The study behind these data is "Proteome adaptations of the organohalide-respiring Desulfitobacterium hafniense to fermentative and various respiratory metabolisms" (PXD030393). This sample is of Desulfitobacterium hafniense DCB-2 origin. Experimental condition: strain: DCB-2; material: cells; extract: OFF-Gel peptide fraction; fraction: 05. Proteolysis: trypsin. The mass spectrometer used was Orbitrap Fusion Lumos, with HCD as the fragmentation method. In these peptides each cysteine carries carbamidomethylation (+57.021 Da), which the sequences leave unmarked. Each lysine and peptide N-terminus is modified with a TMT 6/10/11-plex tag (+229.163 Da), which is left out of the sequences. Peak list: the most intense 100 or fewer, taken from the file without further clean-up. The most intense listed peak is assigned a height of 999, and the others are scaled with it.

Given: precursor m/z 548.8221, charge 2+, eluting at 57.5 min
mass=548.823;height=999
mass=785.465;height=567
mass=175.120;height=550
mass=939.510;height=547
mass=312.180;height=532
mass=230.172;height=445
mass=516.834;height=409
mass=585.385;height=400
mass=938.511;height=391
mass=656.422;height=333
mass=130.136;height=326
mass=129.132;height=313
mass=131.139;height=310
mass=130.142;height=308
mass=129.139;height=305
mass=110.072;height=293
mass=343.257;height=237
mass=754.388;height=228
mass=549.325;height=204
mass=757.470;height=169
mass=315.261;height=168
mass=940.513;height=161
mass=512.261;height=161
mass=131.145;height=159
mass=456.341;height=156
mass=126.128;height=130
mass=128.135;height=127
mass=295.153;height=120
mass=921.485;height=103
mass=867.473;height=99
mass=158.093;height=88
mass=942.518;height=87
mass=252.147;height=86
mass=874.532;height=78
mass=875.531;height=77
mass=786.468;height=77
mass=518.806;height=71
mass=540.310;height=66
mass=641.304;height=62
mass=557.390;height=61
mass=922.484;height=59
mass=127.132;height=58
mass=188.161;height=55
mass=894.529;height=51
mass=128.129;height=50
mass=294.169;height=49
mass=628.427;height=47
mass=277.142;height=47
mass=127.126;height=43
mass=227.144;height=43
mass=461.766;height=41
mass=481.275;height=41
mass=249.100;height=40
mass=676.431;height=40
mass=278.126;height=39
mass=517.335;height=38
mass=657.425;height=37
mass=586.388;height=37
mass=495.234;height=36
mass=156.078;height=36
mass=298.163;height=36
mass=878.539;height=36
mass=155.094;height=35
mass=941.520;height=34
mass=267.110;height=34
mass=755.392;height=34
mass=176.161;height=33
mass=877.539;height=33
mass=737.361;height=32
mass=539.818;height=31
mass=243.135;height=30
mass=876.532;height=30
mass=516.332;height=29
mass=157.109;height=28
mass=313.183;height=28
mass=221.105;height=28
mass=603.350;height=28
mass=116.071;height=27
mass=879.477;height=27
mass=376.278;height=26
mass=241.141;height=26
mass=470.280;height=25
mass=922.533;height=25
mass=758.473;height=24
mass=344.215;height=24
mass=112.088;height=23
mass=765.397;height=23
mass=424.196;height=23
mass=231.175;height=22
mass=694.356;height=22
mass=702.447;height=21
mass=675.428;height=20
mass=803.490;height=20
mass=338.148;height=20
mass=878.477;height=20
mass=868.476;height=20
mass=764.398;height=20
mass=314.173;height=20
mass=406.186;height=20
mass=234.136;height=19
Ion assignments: 110.072 imm H; 112.088 imm R-NH3; 126.128 reporter; 127.126 reporter; 127.132 reporter; 128.129 reporter; 128.135 reporter; 129.132 reporter; 129.139 reporter; 130.136 reporter; 130.142 reporter; 131.139 reporter; 131.145 reporter; 157.109 y1-H2O; 158.093 y1-NH3; 175.120 y1; 230.172 cleaved tag; 231.175 cleaved tag isotope; 243.135 LE internal; 249.100 EH-H2O internal; 267.110 EH internal; 294.169 y2-H2O; 295.153 y2-NH3; 312.180 y2; 313.183 y2 isotope; 314.173 LEA internal; 315.261 a1; 338.148 AEH internal; 343.257 b1; 424.196 y3-NH3; 456.341 b2; 461.766 b6++; 495.234 y4-NH3; 512.261 y4; 539.818 parent-H2O++; 540.310 parent-NH3++; 548.823 parent++; 549.325 parent++ isotope; 557.390 a3; 585.385 b3; 586.388 b3 isotope; 628.427 a4; 641.304 y5; 656.422 b4; 657.425 b4 isotope; 737.361 y6-NH3; 754.388 y6; 755.392 y6 isotope; 757.470 a5; 758.473 a5 isotope; 785.465 b5; 786.468 b5 isotope; 894.529 a6; 922.533 b6
Potential peptides: {"ILEAEHR": "99%"}
Calculated mass: 1095.6239 Da; Error: +5.2 ppm; Explained intensity: 73%; Backbone bonds with an ion: 6 of 6; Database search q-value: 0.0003; Protein: Phosphoribosylglycinamide formyltransferase (purN, B8FP04); Protein's organism: Desulfitobacterium hafniense; Neutral mass: 1095.630 Da